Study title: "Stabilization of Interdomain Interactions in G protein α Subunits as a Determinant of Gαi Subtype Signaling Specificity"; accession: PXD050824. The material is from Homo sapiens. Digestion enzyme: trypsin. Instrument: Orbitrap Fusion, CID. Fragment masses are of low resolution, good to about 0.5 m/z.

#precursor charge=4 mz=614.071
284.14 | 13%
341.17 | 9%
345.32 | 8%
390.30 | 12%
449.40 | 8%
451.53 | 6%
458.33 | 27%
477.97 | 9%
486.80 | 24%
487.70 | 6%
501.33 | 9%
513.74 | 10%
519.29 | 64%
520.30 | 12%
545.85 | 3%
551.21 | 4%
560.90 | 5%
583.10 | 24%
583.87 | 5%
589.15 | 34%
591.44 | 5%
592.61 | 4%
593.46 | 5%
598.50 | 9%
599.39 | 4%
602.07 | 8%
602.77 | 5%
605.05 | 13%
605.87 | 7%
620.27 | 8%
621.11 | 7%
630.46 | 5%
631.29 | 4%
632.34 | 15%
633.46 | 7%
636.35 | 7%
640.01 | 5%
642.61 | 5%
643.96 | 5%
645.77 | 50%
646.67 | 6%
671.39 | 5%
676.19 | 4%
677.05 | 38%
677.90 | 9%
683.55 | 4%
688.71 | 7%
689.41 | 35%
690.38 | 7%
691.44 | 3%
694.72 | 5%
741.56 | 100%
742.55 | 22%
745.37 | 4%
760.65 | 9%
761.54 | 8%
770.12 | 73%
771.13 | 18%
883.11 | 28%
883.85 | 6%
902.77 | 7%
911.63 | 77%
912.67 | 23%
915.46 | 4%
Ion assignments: y3+ at 390.30; y4+ at 519.29; y5+ at 632.34; y6+ at 689.41; y8+ at 915.46; y8++ at 458.33; y9++ at 486.80; y13++ at 745.37; y16+++ at 605.05; b9++ at 620.27; b10++ at 677.05; b11++ at 741.56; b12++ at 770.12; b14++ at 883.11; b15++ at 911.63; a3+ or y4-H2O+ at 501.33; y4+ 13C at 520.30; y5+ 13C at 633.46; y6+ 13C at 690.38
Top hit: [+229.1629]-EGILGQHQFLEGPEGIENTR
Est. probability: 0.99
Molecular formula: C104[13C]4H170N29[15N]O35 | Calculated monoisotopic mass: 2452.2549 Da | Matched intensity: 57% | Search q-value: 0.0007 | Protein match: Integrin alpha-2 (ITGA2, P17301) | Observed mass: 2452.255 Da | Residues whose order the peaks leave open: E1-L4, G5-H7, Q8-F9, P13-E14, N18-R20